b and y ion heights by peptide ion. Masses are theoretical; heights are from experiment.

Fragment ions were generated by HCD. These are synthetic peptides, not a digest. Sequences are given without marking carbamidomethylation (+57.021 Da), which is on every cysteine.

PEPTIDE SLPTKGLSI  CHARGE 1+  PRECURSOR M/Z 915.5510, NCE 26
- MZ 298.18 | i 2 | ann b3
- MZ 399.22 | i 4 | ann b4
- MZ 517.33 | i 16 | ann y5
- MZ 527.32 | i 5 | ann b5
- MZ 584.34 | i 31 | ann b6
- MZ 697.42 | i 65 | ann b7
- MZ 715.43 | i 100 | ann y7
- MZ 784.46 | i 19 | ann b8

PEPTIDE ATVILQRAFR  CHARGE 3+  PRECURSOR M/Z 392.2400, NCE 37
- MZ 173.09 | i 21 | ann b2
- MZ 175.12 | i 49 | ann y1
- MZ 275.17 | i 3 | ann y4^2+
- MZ 322.19 | i 7 | ann y2
- MZ 339.20 | i 9 | ann y5^2+
- MZ 393.22 | i 22 | ann y3
- MZ 395.74 | i 57 | ann y6^2+
- MZ 427.27 | i 1 | ann b8^2+
- MZ 452.28 | i 100 | ann y7^2+
- MZ 501.81 | i 66 | ann y8^2+
- MZ 549.33 | i 2 | ann y4
- MZ 552.34 | i 14 | ann y9^2+
- MZ 677.38 | i 4 | ann y5
- MZ 782.49 | i 1 | ann b7
- MZ 790.47 | i 5 | ann y6
- MZ 903.55 | i 1 | ann y7

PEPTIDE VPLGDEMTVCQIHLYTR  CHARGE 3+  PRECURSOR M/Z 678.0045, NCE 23
- MZ 175.12 | i 5 | ann y1
- MZ 197.13 | i 36 | ann b2
- MZ 276.17 | i 4 | ann y2
- MZ 310.21 | i 13 | ann b3
- MZ 345.19 | i 10 | ann y5^2+
- MZ 367.23 | i 5 | ann b4
- MZ 401.73 | i 5 | ann y6^2+
- MZ 439.23 | i 14 | ann y3
- MZ 465.76 | i 1 | ann y7^2+
- MZ 482.26 | i 7 | ann b5
- MZ 545.78 | i 11 | ann y8^2+
- MZ 552.31 | i 14 | ann y4
- MZ 595.31 | i 8 | ann y9^2+
- MZ 611.30 | i 7 | ann b6
- MZ 645.83 | i 19 | ann y10^2+
- MZ 689.37 | i 33 | ann y5
- MZ 711.36 | i 17 | ann y11^2+
- MZ 740.85 | i 11 | ann b13^2+
- MZ 742.34 | i 2 | ann b7
- MZ 775.88 | i 16 | ann y12^2+
- MZ 797.39 | i 6 | ann b14^2+
- MZ 802.46 | i 8 | ann y6
- MZ 833.39 | i 19 | ann y13^2+
- MZ 843.39 | i 5 | ann b8
- MZ 861.90 | i 93 | ann y14^2+
- MZ 918.44 | i 100 | ann y15^2+
- MZ 929.45 | i 2 | ann b16^2+
- MZ 930.52 | i 8 | ann y7
- MZ 942.46 | i 8 | ann b9
- MZ 966.97 | i 24 | ann y16^2+
- MZ 1090.55 | i 10 | ann y8
- MZ 1230.55 | i 2 | ann b11
- MZ 1343.63 | i 2 | ann b12